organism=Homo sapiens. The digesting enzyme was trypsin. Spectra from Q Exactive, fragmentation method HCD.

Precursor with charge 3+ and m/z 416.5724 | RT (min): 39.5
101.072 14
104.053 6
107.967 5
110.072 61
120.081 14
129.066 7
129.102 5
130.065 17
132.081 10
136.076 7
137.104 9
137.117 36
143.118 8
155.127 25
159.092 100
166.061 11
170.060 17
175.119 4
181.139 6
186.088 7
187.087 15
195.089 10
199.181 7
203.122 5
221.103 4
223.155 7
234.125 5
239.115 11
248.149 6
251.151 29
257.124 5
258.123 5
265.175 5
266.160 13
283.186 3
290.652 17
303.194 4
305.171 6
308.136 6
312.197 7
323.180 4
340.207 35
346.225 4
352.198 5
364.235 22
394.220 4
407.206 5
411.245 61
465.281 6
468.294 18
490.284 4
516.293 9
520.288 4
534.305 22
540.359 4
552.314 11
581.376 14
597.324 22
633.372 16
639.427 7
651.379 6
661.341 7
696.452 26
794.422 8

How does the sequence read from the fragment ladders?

Precursor record: m/z 416.5724 | charge 3+ | neutral mass 1246.695 Da.

y-ion ladder, read starting at the C-terminus, from H2O plus a proton (19.018):
y1 155.127: +136.109 = K(+8.01)
y2 283.186: +128.059 = Q
y3 340.207: +57.021 = G
y4 411.245: +71.038 = A
y5 597.324: +186.079 = W
Spacing between the final y ion and MH+: 650.38 = residues left unassigned

b series (read from the N-terminus; start 1.007, a proton):
b? 364.235: +363.228 = residues left unassigned
b? 465.281: +101.046 = T
b? 552.314: +87.033 = S
b? 651.379: +99.065 = V

Partial sequence: [363.228]TSVWAGQK[+8.0142].

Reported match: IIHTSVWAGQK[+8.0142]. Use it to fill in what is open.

363.228: IIH, 363.227 by calculation
The whole peptide comes to 1246.691 Da, against 1246.695 measured.

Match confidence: 0.95
Assigned peaks: 101.072 -> immonium Q | 110.072 -> immonium H | 129.066 -> internal AG | 137.117 -> y1-H2O | 155.127 -> y1 | 159.092 -> immonium W | 186.088 -> internal GQ | 199.181 -> a2 | 221.103 -> internal HT-H2O | 223.155 -> internal IH-CO | 239.115 -> internal HT | 251.151 -> internal IH | 257.124 -> internal AGQ | 258.123 -> internal WA | 265.175 -> y2-H2O | 266.160 -> y2-NH3 | 283.186 -> y2 | 290.652 -> y5-NH3²⁺ | 323.180 -> y3-NH3 | 340.207 -> y3 | 346.225 -> b3-H2O | 352.198 -> internal IHT | 364.235 -> b3 | 394.220 -> y4-NH3 | 411.245 -> y4 | 465.281 -> b4 | 534.305 -> b5-H2O | 552.314 -> b5 | 597.324 -> y5 | 633.372 -> b6-H2O | 651.379 -> b6